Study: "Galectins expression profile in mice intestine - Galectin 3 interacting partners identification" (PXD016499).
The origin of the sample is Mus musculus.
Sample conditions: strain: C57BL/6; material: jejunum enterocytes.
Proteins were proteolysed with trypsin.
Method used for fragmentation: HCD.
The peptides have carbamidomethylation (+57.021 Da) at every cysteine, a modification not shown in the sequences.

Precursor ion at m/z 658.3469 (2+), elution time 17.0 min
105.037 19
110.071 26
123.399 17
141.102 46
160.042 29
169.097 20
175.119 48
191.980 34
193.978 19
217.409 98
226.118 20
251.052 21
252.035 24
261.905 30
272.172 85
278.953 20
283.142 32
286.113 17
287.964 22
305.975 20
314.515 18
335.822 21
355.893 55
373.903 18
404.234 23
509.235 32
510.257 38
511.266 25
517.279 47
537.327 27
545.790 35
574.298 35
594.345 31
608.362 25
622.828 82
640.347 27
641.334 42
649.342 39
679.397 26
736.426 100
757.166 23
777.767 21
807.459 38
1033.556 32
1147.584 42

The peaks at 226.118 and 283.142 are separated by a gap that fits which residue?
The two peaks differ by 57.024; this matches glycine (G), residue mass 57.021.

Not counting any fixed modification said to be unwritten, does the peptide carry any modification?
No, there is none to report.

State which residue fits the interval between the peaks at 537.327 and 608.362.
The step is 71.035; alanine (A) has residue mass 71.037 and matches it.

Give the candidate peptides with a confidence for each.
APGGPEAGAAHKPR, 99%

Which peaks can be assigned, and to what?
736.43 is y(7)+, 272.17 is y(2)+, 622.83 is y(13)++, 175.12 is y(1)+, 517.28 is y(10)++, 141.10 is a(2)+, 1147.58 is y(12)+, 649.34 is p-H2O++, 807.46 is y(8)+, 574.30 is y(12)++, 545.79 is y(11)++, 1033.56 is y(10)+, 283.14 is b(4)+, 509.24 is b(6)+, 537.33 is y(4)+, 110.07 is imm(H), 679.40 is y(6)+, 608.36 is y(5)+, 404.23 is y(8)++, 226.12 is b(3)+, 169.10 is b(2)+

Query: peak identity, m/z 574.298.
The ion y(12)++ gives the peak at m/z 574.298; it corresponds to the last 12 residues (GGPEAGAAHKPR), charge 2+.

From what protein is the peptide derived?
RIKEN cDNA 2200002D01 gene (2200002D01Rik, Q9D809), residues 32 to 45 (not unique: other genes encoding it, 1).